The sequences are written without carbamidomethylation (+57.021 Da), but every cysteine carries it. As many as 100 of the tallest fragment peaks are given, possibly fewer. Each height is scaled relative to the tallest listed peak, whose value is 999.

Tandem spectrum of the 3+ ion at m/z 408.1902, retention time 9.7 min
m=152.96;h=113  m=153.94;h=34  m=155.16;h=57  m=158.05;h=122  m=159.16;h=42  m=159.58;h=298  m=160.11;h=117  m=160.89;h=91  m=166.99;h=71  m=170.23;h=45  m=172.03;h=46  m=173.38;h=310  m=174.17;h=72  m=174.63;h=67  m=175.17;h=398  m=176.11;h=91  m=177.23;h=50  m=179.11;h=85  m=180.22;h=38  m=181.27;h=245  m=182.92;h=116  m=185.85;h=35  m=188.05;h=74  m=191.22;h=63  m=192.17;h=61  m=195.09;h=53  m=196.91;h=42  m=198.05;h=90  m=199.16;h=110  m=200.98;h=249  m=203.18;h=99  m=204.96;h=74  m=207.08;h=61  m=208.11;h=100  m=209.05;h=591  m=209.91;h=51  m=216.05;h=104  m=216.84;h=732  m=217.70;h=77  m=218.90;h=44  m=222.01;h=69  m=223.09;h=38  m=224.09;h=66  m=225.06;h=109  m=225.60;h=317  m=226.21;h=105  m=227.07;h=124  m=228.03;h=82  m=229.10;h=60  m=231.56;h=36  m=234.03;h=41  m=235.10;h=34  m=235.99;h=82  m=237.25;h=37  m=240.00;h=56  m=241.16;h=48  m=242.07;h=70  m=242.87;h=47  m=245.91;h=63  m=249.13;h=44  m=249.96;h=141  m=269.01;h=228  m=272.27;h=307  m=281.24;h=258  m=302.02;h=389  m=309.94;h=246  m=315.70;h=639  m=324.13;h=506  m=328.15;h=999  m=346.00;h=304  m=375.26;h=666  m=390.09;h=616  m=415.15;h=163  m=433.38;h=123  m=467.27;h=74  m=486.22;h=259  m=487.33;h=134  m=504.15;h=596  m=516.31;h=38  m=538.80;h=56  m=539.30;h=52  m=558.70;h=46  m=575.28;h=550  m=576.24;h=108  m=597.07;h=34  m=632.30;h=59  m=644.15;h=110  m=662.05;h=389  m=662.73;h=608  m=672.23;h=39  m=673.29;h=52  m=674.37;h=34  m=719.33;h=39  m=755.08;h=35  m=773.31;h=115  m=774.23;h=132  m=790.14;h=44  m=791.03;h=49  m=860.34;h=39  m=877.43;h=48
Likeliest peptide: HAHSQSAEAER (0.99)
Formula: C48H75N19O19; Share of listed intensity explained: 41%; Backbone bonds with an ion: 7 of 10; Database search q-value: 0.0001; From protein: Laminin subunit beta-2 (LAMB2, P55268); Residues: 1335-1345; Species: Homo sapiens; Precursor neutral mass: 1221.549 Da
Matched peaks: 158.05 (y1-NH3), 175.17 (y1), 209.05 (b2), 216.84 (b6^3+ or b4^2+), 272.27 (b5-H2O^2+), 281.24 (b5^2+), 328.15 (b3-H2O), 346.00 (b3), 375.26 (y3), 415.15 (b4-H2O), 486.22 (y4-H2O), 504.15 (y4), 575.28 (y5), 576.24 (y5 13C), 662.05 (y6), 719.33 (b7), 877.43 (y8)

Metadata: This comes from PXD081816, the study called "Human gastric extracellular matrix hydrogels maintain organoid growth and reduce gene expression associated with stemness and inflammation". Sample from Homo sapiens. Recorded for this sample: clinical group: normal; extract: chloroform/methanol precipitated protein, tryptic digest. Digestion enzyme: trypsin. The experiment used Orbitrap Eclipse as its mass spectrometer. Fragment masses are of low resolution, good to about 0.5 m/z.